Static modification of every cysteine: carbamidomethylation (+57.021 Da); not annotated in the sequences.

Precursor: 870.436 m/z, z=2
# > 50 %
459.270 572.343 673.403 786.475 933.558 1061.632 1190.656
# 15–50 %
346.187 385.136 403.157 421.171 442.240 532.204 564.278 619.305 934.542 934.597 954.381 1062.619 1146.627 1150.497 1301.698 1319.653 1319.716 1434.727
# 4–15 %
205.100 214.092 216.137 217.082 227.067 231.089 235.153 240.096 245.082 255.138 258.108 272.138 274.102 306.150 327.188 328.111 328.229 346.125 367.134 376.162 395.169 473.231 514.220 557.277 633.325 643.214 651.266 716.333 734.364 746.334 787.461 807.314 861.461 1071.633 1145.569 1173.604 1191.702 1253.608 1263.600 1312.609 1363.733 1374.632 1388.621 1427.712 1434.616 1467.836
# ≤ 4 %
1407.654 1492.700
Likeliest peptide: FGTDEEQFITILGNR (prob. 99%)
Chemical formula: C77H118N20O26 | Matched intensity: 58% | Bonds covered: 10 of 14 | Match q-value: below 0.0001 | Measured neutral mass: 1738.857 Da | Order not shown by the fragments: F1-G2, E6-Q7, G13-R15
Explained peaks: 205.10: b2, 217.08: internal TD, 258.11: internal EQ, 272.14: y2-17, 274.10: internal GTD, 306.15: b3, 346.13: internal TDE, 346.19: y3, 403.16: b4-18, 421.17: b4, 442.24: y4-17, 459.27: y4, 532.20: b5-18, 572.34: y5, 673.40: y6, 786.48: y7, 807.31: b7, 933.56: y8, 954.38: b8, 1150.50: b10-18, 1173.60: y10-17, 1190.66: y10, 1263.60: b11-18, 1301.70: y11-18, 1319.72: y11, 1434.73: y12

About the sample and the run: Material from Oncorhynchus mykiss was analysed. The sample: material: posterior intestinal mucosa; treatment: Yersinia ruckeri biotype 1 (CSF007-82) bath exposure; time: 3 days post exposure; extract: FASP tryptic digest. The digest was prepared with trypsin. For these measurements the instrument was TripleTOF 5600.